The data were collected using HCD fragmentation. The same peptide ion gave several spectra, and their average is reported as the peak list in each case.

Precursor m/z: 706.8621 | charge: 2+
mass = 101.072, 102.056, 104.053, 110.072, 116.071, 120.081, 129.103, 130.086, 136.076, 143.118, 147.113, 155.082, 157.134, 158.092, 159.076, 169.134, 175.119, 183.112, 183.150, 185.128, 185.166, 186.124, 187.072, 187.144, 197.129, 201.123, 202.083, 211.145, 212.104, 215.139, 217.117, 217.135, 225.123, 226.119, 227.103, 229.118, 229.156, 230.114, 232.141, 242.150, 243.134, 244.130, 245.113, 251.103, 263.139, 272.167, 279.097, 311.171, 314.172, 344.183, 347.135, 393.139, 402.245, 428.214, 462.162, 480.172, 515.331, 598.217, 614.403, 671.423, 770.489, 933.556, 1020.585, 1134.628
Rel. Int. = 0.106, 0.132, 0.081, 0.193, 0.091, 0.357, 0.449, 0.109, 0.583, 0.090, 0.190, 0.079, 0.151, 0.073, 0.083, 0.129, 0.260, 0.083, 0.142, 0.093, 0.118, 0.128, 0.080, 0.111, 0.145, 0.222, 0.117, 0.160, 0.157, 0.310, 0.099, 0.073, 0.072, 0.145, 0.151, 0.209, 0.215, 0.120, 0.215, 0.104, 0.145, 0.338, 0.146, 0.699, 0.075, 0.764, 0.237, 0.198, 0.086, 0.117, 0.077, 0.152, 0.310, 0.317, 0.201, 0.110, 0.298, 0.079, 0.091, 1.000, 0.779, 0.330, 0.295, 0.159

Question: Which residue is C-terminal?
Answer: R (arginine).

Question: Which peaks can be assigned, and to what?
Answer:
136.076: immonium Y
158.092: y1-NH3+
175.119: y1+
202.083: internal NS
232.141: y2+
251.103: a2+
263.139: internal YV
279.097: b2+
393.139: b3+
402.245: y4+
462.162: b4-H2O+
480.172: b4+
515.331: y5+
614.403: y6+
671.423: y7+
770.489: y8+
933.556: y9+
1020.585: y10+
1134.628: y11+

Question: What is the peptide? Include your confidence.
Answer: DYNSYVGVIGIGR - 99%

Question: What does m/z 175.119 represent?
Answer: The ion y1+ gives the peak at m/z 175.119; it corresponds to the last residue (R), charge 1+.

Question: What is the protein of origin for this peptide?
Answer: Large ribosomal subunit assembly factor BipA (bipA, P0DTT0), residues 213 to 225.

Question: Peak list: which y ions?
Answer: y1, y2, y4, y5, y6, y7, y8, y9, y10 and y11.

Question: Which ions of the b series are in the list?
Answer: b2, b3 and b4.